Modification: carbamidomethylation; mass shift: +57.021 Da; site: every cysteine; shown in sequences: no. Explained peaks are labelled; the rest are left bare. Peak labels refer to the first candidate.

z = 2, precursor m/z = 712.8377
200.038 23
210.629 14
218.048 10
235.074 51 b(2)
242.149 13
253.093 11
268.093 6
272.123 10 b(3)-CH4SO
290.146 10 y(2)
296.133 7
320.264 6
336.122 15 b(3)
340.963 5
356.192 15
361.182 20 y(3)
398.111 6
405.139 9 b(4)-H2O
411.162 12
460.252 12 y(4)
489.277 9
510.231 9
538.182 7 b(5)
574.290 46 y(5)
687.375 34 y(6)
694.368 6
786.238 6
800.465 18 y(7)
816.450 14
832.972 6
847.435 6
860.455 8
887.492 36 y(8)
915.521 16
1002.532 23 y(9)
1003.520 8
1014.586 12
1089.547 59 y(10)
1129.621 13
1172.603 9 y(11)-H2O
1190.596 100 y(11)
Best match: SM(+15.99)TSDSLINVADR
Estimated confidence: 99%
Mods: oxidation on M2
Elemental formula: C56H97N17O24S
Monoisotopic mass: 1423.6613 Da
Intensity explained: 66%
Cleavages seen: 10 of 12
Neutral mass: 1423.661 Da

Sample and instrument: Species in the dataset: Synechococcus sp. and Picosynechococcus sp. PCC 7002. Sample details: strain: PCC 7002; material: cells; medium: A+ medium, 37 °C, continuous light; treatment: biotin-phenol 2.5 mM 30 min then H2O2 10 mM 1 min (APEX2 labelling); extract: streptavidin enrichment of biotinylated proteins, on-bead trypsin digest. The digestion used trypsin. The instrument was Q Exactive HF-X. The software merged each recognised isotope cluster into one peak at charge 1.